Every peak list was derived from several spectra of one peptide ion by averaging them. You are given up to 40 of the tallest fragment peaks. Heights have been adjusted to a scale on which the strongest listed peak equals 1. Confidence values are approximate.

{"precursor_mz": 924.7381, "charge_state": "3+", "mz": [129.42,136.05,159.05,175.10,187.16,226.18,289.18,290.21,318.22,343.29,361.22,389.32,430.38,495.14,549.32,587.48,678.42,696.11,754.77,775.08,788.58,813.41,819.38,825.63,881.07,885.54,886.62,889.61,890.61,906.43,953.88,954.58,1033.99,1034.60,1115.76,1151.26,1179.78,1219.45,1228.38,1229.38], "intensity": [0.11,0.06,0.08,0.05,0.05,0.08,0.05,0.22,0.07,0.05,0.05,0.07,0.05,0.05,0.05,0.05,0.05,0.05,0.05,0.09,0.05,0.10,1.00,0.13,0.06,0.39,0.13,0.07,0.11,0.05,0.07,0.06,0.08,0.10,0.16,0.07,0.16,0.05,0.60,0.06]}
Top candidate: MWPGAYC[+57.0215]EQTSAGC[+57.0215]C[+57.0215]KPTTGVSPAR
Confidence in the match: near certain, 99%
Molecular formula: C115H178N34O38S4 | Monoisotopic mass: 2771.1924 Da | Cleavages seen: 15 of 24
Peak labels:
136.05,Imm-Y
159.05,Imm-W
175.10,y1
290.21,a2
318.22,b2
343.29,y3
430.38,y4
696.11,y13++
775.08,y15++
788.58,y8
813.41,y23-H2O+++ or y23-NH3+++
819.38,y23+++
825.63,y16++
885.54,y9
886.62,y9 isotope
889.61,y17++
953.88,y18++
1033.99,y19++
1115.76,y20++
1151.26,y21++
1179.78,y22++
1228.38,y23++

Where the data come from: Taxon: Zea mays. Spectra were acquired by HCD fragmentation. Fragments were measured at unit resolution, so match them within 0.5 m/z.